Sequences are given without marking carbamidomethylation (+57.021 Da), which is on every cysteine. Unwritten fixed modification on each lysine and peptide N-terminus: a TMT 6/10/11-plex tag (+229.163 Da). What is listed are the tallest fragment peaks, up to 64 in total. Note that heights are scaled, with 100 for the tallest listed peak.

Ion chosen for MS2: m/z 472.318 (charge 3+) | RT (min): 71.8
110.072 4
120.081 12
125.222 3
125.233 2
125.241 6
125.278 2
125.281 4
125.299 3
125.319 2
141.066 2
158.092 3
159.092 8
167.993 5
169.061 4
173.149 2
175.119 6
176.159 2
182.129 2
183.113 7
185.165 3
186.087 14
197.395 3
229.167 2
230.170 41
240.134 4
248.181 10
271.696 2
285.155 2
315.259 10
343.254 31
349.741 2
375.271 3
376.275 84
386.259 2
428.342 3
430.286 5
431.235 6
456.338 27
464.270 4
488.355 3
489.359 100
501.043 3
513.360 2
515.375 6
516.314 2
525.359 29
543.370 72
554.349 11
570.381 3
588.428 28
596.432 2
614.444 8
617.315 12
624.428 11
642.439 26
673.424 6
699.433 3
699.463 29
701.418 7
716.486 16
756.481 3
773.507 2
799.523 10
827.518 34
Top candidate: LLSVGQVLK
Certainty: high, 99%
Modifications: only the fixed ones
Chemical formula: C60[13C]8H121N13[15N]2O16
Calculated mass: 1413.9325 Da
Intensity explained: 77%
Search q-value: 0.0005
Protein: Desmoplakin a (dsp, A0A8C4ZFX7)
Organism: Gadus morhua
Precursor neutral mass: 1413.932 Da
Order not fixed by the main ion series: none
Peak annotations:
* 158.092 = int GQ-CO
* 186.087 = int GQ
* 230.170 = cleaved tag
* 285.155 = int VGQ
* 315.259 = a1
* 343.254 = b1
* 376.275 = y1
* 428.342 = a2
* 456.338 = b2
* 489.359 = y2
* 515.375 = a3
* 525.359 = b3-H2O
* 543.370 = b3
* 588.428 = y3
* 614.444 = a4
* 624.428 = b4-H2O
* 642.439 = b4
* 699.463 = b5
* 716.486 = y4
* 756.481 = y5-NH3
* 773.507 = y5
* 799.523 = a6
* 827.518 = b6

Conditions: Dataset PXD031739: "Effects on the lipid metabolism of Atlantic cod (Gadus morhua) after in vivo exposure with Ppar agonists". organism=Gadus morhua. Sample conditions: material: liver. Digest: trypsin. Instrument: Q Exactive (fragmentation by HCD).